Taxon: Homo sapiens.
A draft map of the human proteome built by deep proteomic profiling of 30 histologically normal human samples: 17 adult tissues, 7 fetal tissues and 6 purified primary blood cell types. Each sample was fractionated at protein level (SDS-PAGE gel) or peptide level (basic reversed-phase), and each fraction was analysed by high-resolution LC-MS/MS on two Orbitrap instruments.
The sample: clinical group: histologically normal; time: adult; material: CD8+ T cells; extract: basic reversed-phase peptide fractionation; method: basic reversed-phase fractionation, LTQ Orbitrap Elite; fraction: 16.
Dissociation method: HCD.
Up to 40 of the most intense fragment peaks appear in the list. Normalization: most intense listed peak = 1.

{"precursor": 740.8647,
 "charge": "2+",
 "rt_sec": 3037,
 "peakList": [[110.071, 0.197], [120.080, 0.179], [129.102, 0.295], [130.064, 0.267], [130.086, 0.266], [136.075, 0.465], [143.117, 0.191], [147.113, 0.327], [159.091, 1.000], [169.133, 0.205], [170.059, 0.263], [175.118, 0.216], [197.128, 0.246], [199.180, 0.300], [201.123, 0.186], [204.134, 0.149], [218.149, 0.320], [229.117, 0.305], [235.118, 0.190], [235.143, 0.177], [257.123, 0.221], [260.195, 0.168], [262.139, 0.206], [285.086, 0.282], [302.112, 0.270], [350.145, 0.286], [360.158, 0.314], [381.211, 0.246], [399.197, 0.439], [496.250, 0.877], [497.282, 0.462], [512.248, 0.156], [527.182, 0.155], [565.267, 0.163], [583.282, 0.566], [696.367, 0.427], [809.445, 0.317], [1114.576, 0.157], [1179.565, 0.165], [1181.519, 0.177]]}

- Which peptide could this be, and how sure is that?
  WDNGAQIISPHDK (confidence 99%)

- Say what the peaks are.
  159.091 (imm W); 496.250 (y4); 583.282 (y5); 399.197 (y3); 696.367 (y6); 147.113 (y1); 809.445 (y7); 129.102 (y1-H2O); 350.145 (int PHD); 302.112 (b2); 130.086 (y1-NH3); 257.123 (int GAQ); 262.139 (y2); 110.071 (imm H); 235.118 (int PH); 201.123 (int IS); 565.267 (y5-H2O); 527.182 (b5-NH3)

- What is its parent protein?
  Phosphopentomutase (PGM2, Q96G03), residues 178 to 190.